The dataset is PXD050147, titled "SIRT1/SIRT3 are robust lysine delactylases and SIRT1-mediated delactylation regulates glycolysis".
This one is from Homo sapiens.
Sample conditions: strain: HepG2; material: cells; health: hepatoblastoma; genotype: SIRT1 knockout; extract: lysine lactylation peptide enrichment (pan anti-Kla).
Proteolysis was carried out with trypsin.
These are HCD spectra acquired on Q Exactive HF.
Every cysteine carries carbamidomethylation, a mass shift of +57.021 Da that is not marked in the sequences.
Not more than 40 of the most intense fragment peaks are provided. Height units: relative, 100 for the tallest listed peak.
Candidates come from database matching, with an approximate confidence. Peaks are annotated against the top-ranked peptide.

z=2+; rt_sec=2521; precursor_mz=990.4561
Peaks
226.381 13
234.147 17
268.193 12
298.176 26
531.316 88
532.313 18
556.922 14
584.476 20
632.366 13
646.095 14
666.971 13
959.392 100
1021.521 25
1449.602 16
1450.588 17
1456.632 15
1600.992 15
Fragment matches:
234.147,y2
298.176,int. PK(lac)
531.316,y4
632.366,y5
959.392,b7
1021.521,y8
1449.602,b11
Potential peptides:
* NREEEWDPEYTPK(lac)SK, probability 40%